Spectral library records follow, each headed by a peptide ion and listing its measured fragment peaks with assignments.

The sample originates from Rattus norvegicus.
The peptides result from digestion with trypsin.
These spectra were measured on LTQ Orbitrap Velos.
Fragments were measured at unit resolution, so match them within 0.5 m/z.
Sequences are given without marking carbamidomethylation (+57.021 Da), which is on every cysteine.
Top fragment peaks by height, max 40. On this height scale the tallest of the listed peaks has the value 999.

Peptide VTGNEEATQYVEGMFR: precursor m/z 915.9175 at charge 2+
510.31	679	y4
639.35	817	y5
640.36	395	y5+i
738.38	639	y6
751.18	647	?
752.41	592	?
784.39	419	b8-H2O
804.39	999	?
816.51	482	?
848.76	503	?
863.72	561	?
873.10	460	?
874.33	383	?
882.92	530	?
884.21	910	?
891.20	507	?
893.42	401	?
894.37	471	?
898.50	659	?
901.46	879	y7
902.72	911	?
946.76	550	?
952.85	444	?
1029.67	730	y8
1030.45	511	?
1049.49	405	?
1053.55	554	?
1068.10	425	?
1096.06	455	?
1114.84	421	?
1130.50	797	y9
1136.39	443	?
1139.94	493	?
1142.30	385	?
1191.36	414	?
1192.53	809	b11
1201.59	928	y10
1202.55	433	y10+i
1321.66	566	b12
1330.79	631	y11
ID confidence: confident